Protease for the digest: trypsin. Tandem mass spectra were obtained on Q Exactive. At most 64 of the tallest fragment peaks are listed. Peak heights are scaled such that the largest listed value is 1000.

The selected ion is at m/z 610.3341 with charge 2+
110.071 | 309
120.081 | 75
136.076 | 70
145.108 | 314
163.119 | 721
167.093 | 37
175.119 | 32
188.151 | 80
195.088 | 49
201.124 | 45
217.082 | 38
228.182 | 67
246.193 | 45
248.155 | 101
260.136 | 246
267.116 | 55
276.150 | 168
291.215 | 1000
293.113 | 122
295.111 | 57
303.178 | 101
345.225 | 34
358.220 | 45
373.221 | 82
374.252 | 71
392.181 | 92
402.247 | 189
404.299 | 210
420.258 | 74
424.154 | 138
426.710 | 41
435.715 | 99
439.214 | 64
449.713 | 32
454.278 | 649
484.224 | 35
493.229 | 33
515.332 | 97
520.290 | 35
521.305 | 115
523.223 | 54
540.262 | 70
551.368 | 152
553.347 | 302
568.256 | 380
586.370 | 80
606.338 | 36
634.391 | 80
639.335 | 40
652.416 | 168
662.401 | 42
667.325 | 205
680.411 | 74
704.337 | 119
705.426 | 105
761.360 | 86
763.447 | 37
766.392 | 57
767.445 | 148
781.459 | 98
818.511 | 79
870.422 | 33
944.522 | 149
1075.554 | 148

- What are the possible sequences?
    [iTRAQ4plex]-MYEVVYK[iTRAQ4plex] 0.99

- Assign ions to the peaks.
  y1 at 291.215, y2 at 454.278, b3 at 568.256, intact tag at 145.108, y3 at 553.347, b4 at 667.325, b1 at 276.150, y4 at 652.416, y6 at 944.522, int. YE at 293.113, a1 at 248.155, y5 at 781.459, int. YEV at 392.181, a3 at 540.262, Y immonium at 136.076, b2 at 439.214, b5 at 766.392, y5-H2O at 763.447

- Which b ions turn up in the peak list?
  b1, b2, b3, b4 and b5.

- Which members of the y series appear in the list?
  y1, y2, y3, y4, y5 and y6.